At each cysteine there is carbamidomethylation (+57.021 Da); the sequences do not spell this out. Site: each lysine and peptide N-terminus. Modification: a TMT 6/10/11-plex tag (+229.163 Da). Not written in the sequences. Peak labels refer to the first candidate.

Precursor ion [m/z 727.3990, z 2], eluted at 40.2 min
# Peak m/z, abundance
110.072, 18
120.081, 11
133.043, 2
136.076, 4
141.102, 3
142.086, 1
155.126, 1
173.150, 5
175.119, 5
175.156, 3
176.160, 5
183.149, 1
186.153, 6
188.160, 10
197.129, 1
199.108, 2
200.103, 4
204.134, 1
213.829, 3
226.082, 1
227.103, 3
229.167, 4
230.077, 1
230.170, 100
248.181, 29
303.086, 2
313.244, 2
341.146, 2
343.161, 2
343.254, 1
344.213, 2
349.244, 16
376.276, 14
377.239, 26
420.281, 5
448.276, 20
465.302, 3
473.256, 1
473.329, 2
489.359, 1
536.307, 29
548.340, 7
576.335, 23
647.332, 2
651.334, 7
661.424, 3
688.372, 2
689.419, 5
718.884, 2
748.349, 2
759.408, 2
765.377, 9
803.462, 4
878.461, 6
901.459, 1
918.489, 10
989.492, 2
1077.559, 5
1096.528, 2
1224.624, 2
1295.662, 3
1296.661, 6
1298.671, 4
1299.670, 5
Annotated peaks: intact tag (230.170), y2 (536.307), b1 (377.239), b3 (576.335), b2 (448.276), a1 (349.244), y1 (376.276), immonium F (120.081), b6 (918.489), y4 (765.377), a3 (548.340), y3 (651.334), y5 (878.461), b4 (689.419), a2 (420.281), y7 (1077.559), internal AQ (200.103), b5 (803.462), a4 (661.424), parent-NH3^2 (718.884), immonium C(cam) (133.043), y6-NH3 (989.492), internal LNN[+0.9840] (343.161), y4-NH3 (748.349), internal NN[+0.9840] (230.077), b6-NH3 (901.459)
Sequence: FAQLNN[+0.9840]CK [99%]
Calculated mass: 1452.7801 Da | Cleavages seen: 7 of 7 | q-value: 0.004 | Species: Plasmodium falciparum | Measured neutral mass: 1452.783 Da

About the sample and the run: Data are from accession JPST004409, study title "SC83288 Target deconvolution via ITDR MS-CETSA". The sample analysed here came from Plasmodium falciparum. Digestion enzyme: trypsin. Tandem mass spectra were obtained on Q Exactive by means of HCD fragmentation.